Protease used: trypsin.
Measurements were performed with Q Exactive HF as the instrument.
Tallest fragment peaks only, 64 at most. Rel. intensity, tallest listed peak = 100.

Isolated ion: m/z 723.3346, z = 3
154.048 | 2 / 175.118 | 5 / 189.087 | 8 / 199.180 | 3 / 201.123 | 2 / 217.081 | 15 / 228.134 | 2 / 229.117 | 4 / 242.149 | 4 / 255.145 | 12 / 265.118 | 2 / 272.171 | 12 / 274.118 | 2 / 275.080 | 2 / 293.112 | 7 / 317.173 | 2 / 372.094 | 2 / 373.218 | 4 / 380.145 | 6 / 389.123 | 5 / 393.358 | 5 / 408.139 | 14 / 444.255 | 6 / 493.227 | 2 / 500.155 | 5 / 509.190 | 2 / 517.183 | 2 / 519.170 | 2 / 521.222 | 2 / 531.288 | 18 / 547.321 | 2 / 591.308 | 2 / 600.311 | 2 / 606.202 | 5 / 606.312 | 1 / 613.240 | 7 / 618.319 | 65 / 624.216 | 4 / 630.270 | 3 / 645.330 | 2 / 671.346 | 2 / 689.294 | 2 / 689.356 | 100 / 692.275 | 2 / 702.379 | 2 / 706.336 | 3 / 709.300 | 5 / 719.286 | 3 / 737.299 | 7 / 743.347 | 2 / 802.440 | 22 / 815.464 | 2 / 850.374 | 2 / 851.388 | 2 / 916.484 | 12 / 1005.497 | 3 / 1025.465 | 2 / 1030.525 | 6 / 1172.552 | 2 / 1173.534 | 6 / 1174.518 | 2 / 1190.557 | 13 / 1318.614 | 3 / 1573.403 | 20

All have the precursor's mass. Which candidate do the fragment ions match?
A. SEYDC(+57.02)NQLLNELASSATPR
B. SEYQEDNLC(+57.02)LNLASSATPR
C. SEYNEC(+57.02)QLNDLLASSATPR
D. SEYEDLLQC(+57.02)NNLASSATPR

D, sequence SEYEDLLQC(+57.02)NNLASSATPR.

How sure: 99%
Peak labels:
mz,ion
175.118,y1
272.171,y2
373.218,y3
444.255,y4
531.288,y5
618.319,y6
689.356,y7
802.440,y8
916.484,y9
1030.525,y10
1190.557,y11
1318.614,y12
217.081,b2
380.145,b3
509.190,b4
624.216,b5
737.299,b6
850.374,b7
255.145,y2-NH3
600.311,y6-H2O
671.346,y7-H2O
1172.552,y11-H2O
1173.534,y11-NH3
606.202,b5-H2O
719.286,b6-H2O
189.087,a2
709.300,a6
201.123,DL-CO internal
228.134,NL internal
229.117,DL internal
242.149,LQ internal
265.118,EY-CO internal
275.080,C(+57.02)N internal
293.112,EY internal
389.123,C(+57.02)NN internal
408.139,YED internal
517.183,QC(+57.02)NN internal
521.222,YEDL internal